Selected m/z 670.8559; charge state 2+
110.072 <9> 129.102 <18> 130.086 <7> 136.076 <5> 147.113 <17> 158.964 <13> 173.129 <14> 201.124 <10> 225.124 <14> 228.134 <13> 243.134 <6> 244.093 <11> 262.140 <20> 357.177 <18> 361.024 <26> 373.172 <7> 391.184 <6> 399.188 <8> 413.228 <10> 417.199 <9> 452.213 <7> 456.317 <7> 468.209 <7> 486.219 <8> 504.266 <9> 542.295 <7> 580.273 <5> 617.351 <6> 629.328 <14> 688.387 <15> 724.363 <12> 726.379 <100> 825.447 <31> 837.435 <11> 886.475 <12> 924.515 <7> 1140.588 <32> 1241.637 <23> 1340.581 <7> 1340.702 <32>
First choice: VTDTVHAIIEDK (confidence 0.99)
Molecular formula: C58H97N15O21
Monoisotopic mass: 1339.6983 Da
Precursor error: -0.8 ppm
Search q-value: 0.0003
From protein: DUF1512 domain-containing protein (NVIE_007830, A0A060HP75)
Order not fixed by the main ion series: D3-T4
Peak identities:
110.072 <9> [Imm-H] 129.102 <18> [y_1-H2O] 130.086 <7> [y_1-NH3] 136.076 <5> [unassigned] 147.113 <17> [y_1] 158.964 <13> [unassigned] 173.129 <14> [a_2] 201.124 <10> [b_2] 225.124 <14> [internal IE-H2O] 228.134 <13> [unassigned] 243.134 <6> [internal IE] 244.093 <11> [unassigned] 262.140 <20> [y_2] 357.177 <18> [unassigned] 361.024 <26> [unassigned] 373.172 <7> [y_3-H2O] 391.184 <6> [y_3] 399.188 <8> [b_4-H2O] 413.228 <10> [y_7²⁺] 417.199 <9> [b_4] 452.213 <7> [unassigned] 456.317 <7> [unassigned] 468.209 <7> [unassigned] 486.219 <8> [unassigned] 504.266 <9> [y_4] 542.295 <7> [unassigned] 580.273 <5> [unassigned] 617.351 <6> [y_5] 629.328 <14> [unassigned] 688.387 <15> [y_6] 724.363 <12> [b_7] 726.379 <100> [unassigned] 825.447 <31> [y_7] 837.435 <11> [unassigned] 886.475 <12> [unassigned] 924.515 <7> [y_8] 1140.588 <32> [y_10] 1241.637 <23> [y_11] 1340.581 <7> [unassigned] 1340.702 <32> [precursor]

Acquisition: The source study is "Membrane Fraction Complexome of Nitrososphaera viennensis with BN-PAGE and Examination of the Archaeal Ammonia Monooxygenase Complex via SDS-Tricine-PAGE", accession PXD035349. Species: Nitrososphaera viennensis EN76. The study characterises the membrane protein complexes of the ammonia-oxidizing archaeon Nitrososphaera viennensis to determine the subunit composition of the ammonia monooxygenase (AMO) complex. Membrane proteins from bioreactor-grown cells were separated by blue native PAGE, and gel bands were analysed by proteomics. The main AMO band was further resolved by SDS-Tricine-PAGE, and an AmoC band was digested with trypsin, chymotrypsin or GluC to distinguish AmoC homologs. The sample: strain: EN76; material: membrane fraction; medium: freshwater medium with ammonium chloride and pyruvate; setting: continuous bioreactor culture; extract: n-dodecyl-beta-D-maltoside solubilised membrane proteins, gel bands. The digest was prepared with trypsin. Spectrometer: Q Exactive HF. Multiply charged fragments may be listed at their singly charged m/z, since the data were charge-deconvoluted.